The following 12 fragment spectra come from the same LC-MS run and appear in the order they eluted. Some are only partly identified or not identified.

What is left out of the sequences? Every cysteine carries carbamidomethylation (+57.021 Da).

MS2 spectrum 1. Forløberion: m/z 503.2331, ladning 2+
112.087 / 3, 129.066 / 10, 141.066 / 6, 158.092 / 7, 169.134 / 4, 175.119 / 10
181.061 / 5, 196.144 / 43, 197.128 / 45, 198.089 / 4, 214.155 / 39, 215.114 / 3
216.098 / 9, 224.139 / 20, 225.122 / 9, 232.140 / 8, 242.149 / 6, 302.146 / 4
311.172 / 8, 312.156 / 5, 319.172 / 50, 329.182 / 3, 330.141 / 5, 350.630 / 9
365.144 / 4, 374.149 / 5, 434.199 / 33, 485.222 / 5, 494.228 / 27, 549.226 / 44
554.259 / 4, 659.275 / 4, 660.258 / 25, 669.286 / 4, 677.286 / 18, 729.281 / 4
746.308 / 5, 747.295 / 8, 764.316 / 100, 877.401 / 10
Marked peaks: 175.119 (y1), 232.140 (y2), 319.172 (y3), 434.199 (y4), 549.226 (y5), 677.286 (y6), 764.316 (y7), 877.401 (y8), 242.149 (b2), 329.182 (b3), 158.092 (y1-17), 215.114 (y2-17), 302.146 (y3-17), 659.275 (y6-18), 660.258 (y6-17), 330.141 (y6-18^2+), 746.308 (y7-18), 747.295 (y7-17), 374.149 (y7-17^2+), 224.139 (b2-18), 225.122 (b2-17), 311.172 (b3-18), 312.156 (b3-17), 554.259 (b5-18), 669.286 (b6-18), 214.155 (a2), 494.228 (precursor-18^2+), 198.089 (int. SQ-18), 216.098 (int. SQ), 112.087 (immonium R-17)
Call: QLSQDDSGR - 0.99

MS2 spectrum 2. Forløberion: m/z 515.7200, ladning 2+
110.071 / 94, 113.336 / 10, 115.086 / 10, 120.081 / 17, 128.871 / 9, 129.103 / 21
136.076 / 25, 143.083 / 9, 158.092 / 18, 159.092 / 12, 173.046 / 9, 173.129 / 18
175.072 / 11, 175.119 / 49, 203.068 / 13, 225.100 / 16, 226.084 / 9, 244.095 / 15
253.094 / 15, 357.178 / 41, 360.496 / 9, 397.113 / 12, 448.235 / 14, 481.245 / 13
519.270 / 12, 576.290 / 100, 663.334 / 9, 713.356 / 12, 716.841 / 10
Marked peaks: 175.119 (y1), 448.235 (y3), 519.270 (y4), 576.290 (y5), 713.356 (y6), 357.178 (y6^2+), 203.068 (b2), 158.092 (y1-17), 175.072 (a2), 225.100 (int. DH-28), 253.094 (int. DH), 110.071 (immonium H), 159.092 (immonium W)
Call: SDDHGASWR - 0.99

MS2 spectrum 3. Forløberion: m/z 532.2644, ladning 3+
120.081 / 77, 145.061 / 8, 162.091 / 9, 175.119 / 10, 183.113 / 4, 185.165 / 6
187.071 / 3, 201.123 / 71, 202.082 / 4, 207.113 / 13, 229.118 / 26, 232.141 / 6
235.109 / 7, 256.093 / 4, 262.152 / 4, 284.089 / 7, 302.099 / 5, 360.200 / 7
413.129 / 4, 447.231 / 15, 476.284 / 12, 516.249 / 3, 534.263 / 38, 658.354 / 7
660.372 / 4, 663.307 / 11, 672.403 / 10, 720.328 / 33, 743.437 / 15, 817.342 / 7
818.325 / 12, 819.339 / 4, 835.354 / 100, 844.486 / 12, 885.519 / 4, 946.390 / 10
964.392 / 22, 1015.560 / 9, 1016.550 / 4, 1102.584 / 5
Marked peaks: 175.119 (y1), 262.152 (y2), 476.284 (y4), 672.403 (y6), 743.437 (y7), 844.486 (y8), 1015.560 (y10), 1102.584 (y11), 235.109 (b2), 207.113 (a2), 120.081 (immonium F)
Call: FSGSNSGNTAT[-18.0106]LTISR - 0.85

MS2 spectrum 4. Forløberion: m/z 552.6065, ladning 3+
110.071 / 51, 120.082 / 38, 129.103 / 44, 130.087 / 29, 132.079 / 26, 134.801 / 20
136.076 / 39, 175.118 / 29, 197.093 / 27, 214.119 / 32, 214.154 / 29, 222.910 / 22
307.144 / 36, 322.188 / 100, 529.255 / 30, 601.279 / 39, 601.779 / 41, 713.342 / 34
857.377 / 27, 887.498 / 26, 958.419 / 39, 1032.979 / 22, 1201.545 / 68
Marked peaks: 307.144 (y2), 857.377 (y7), 958.419 (y8), 529.255 (y9^2+), 1201.545 (y11), 601.279 (y11^2+), 214.119 (b2), 129.103 (y1-18), 130.087 (y1-17), 713.342 (y13-17^2+), 197.093 (b2-17), 601.779 (y11^2+ M+1)
Call: VNQIGSVTESIQACK + a sodium ion in place of a proton (+21.982 Da) (site open) - 0.20; or VNQIGSVTESLQACK with a sodium ion in place of a proton (+21.982 Da); the site is not settled - 0.20
The sequence fits with Ile and with Leu.

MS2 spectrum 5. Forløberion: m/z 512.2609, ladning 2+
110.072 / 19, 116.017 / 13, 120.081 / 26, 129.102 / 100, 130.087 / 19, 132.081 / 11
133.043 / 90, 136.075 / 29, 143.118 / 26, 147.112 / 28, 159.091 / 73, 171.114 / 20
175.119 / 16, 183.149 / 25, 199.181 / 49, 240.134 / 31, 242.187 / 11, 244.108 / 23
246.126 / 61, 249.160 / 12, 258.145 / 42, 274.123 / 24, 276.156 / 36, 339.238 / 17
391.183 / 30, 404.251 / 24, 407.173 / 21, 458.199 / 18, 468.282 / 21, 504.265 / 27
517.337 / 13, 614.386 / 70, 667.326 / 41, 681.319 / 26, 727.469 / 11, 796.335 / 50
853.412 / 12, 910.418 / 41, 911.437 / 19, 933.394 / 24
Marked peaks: 147.112 (y1), 276.156 (y2), 391.183 (y3), 504.265 (y4), 667.326 (y5), 853.412 (y6), 910.418 (y7), 171.114 (b2), 129.102 (y1-18), 130.087 (y1-17), 258.145 (y2-18), 143.118 (a2), 407.173 (int. GWY), 136.075 (immonium Y), 159.091 (immonium W)
Call: IGWYLDEK - 0.99

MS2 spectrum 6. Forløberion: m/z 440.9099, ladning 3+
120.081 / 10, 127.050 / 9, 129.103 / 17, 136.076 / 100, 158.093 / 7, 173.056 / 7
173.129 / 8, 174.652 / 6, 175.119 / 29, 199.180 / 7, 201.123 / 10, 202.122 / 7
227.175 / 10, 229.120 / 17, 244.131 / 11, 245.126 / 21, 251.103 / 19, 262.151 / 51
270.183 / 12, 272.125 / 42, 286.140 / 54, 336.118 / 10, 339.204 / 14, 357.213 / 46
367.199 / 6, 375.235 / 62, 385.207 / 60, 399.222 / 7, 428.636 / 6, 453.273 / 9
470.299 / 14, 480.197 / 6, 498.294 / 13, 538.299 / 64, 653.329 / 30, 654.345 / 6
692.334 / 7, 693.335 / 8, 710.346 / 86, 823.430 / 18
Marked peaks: 175.119 (y1), 262.151 (y2), 375.235 (y3), 538.299 (y4), 653.329 (y5), 710.346 (y6), 823.430 (y7), 229.120 (b2), 286.140 (b3), 385.207 (b4), 498.294 (b5), 158.093 (y1-17), 245.126 (y2-17), 692.334 (y6-18), 367.199 (b4-18), 201.123 (a2), 357.213 (a4), 470.299 (a5), 173.056 (int. DG), 199.180 (int. IL-28), 227.175 (int. IL), 270.183 (int. GVI), 272.125 (int. DGV), 336.118 (int. GDY), 399.222 (int. ILGD), 136.076 (immonium Y)
Call: LDGVILGDYLSR - 0.99

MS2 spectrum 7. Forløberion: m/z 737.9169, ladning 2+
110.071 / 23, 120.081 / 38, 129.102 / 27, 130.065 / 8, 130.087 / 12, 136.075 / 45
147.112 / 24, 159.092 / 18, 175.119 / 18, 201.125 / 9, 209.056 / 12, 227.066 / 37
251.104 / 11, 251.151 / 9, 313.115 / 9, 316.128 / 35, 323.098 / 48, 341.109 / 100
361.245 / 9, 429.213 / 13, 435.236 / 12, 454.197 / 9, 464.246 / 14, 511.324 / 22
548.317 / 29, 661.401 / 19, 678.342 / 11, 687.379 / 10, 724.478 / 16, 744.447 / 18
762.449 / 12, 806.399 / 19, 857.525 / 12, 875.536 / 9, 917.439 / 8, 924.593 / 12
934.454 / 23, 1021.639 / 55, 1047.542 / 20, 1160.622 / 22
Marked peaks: 147.112 (y1), 361.245 (y3), 724.478 (y6), 924.593 (y8), 1021.639 (y9), 511.324 (y9^2+), 227.066 (b2), 341.109 (b3), 454.197 (b4), 129.102 (y1-18), 130.087 (y1-17), 209.056 (b2-18), 323.098 (b3-18), 313.115 (a3), 201.125 (int. SL), 251.151 (int. LH), 435.236 (int. PSLH), 548.317 (int. PSLHL), 661.401 (int. PSLHLI), 110.071 (immonium H)
Call: EN[-17.0265]NLPSLHLITIK - 0.70

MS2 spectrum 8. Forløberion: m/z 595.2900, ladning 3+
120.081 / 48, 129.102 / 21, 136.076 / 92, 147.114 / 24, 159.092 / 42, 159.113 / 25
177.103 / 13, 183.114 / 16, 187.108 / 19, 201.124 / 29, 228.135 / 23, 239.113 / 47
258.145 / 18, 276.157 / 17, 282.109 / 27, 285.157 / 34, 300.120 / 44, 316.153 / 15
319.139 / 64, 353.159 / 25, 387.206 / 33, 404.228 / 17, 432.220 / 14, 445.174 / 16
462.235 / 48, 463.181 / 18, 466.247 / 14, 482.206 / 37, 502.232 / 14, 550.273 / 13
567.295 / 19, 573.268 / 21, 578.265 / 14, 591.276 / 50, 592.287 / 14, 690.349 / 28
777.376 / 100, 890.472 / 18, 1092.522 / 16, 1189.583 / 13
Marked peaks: 147.114 (y1), 276.157 (y2), 462.235 (y3), 591.276 (y4), 690.349 (y5), 777.376 (y6), 890.472 (y7), 1092.522 (y9), 1189.583 (y10), 228.135 (b2), 285.157 (b3), 432.220 (b4), 129.102 (y1-18), 258.145 (y2-18), 573.268 (y4-18), 578.265 (b5-17), 404.228 (a4), 159.113 (int. SV-28), 183.114 (int. IS-18), 187.108 (int. SV), 201.124 (int. IS), 282.109 (int. PSD-18), 300.120 (int. PSD), 316.153 (int. SDI), 319.139 (int. NGF), 445.174 (int. EWE), 463.181 (int. YPSD), 482.206 (int. NGFY), 502.232 (int. SVEW), 120.081 (immonium F), 136.076 (immonium Y), 159.092 (immonium W)
Call: INGFYPSDISVEWEK - 0.99

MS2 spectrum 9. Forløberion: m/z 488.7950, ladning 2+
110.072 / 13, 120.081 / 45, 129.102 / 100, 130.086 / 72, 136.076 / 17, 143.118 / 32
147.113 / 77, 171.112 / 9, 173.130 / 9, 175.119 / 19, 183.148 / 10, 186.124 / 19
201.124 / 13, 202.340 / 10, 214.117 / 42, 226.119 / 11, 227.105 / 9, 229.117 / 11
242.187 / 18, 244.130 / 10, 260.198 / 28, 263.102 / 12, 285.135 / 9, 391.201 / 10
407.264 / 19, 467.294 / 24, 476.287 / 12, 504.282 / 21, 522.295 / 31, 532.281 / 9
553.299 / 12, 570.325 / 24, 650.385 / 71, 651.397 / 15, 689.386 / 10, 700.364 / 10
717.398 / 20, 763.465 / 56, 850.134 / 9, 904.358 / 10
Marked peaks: 147.113 (y1), 260.198 (y2), 407.264 (y3), 522.295 (y4), 650.385 (y5), 763.465 (y6), 214.117 (b2), 570.325 (b5), 717.398 (b6), 129.102 (y1-18), 130.086 (y1-17), 242.187 (y2-18), 504.282 (y4-18), 553.299 (b5-17), 700.364 (b6-17), 186.124 (a2), 244.130 (int. KD), 263.102 (int. DF), 120.081 (immonium F)
Call: [+43.0058]-GLLKDFLK - 0.90

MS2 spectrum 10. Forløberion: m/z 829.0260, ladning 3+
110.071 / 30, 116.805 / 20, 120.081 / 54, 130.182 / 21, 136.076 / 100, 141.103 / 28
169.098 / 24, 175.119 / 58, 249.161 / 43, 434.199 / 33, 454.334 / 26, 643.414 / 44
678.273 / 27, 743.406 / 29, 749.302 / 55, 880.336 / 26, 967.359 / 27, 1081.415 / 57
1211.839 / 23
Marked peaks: 175.119 (y1), 434.199 (y4), 678.273 (y6), 749.302 (y7), 880.336 (y8), 1081.415 (y10), 249.161 (a2), 136.076 (immonium Y)
Call: IYYSDYLNQMINSMAEDGSN[+0.9840]R - 0.90

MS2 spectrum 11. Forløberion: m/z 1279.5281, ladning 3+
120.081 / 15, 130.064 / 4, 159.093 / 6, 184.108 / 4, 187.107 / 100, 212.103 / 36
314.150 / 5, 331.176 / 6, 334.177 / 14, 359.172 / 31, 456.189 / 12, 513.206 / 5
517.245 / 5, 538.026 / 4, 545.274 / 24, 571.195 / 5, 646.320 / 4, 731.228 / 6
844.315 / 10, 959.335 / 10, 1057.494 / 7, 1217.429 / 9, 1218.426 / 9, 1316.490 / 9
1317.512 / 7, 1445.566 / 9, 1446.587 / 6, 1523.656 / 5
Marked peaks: 187.107 (y2), 334.177 (y3), 545.274 (y5), 646.320 (y6), 571.195 (b5), 731.228 (b6), 844.315 (b7), 959.335 (b8), 1217.429 (b10), 1316.490 (b11), 184.108 (int. PN-28), 212.103 (int. PN), 359.172 (int. PNF), 456.189 (int. PGWD), 120.081 (immonium F), 159.093 (immonium W), 1218.426 (b10 M+1)
Call: GCHESCLDEEVEGQGFCSGPGWDPVTGWGTPNFPA - 0.90

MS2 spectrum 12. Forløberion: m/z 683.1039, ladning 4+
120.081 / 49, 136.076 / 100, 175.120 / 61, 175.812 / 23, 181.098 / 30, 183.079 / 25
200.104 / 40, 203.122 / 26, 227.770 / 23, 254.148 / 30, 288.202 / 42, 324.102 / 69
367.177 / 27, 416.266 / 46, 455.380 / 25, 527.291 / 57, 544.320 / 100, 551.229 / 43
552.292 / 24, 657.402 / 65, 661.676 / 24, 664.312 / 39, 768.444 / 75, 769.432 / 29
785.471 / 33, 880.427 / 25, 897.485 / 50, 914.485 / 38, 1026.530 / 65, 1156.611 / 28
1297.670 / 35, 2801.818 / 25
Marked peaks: nothing assigned
Call: no reliable match

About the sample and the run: The sample was taken from Homo sapiens. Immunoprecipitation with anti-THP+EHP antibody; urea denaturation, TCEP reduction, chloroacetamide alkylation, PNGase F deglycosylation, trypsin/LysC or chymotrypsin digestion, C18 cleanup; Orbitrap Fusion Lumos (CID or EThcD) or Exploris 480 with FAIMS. Experimental condition: material: urine; method: Orbitrap Exploris 480, FAIMS 3 compensation voltages, 180 min gradient. The proteins were cleaved with trypsin. Fragmented by HCD.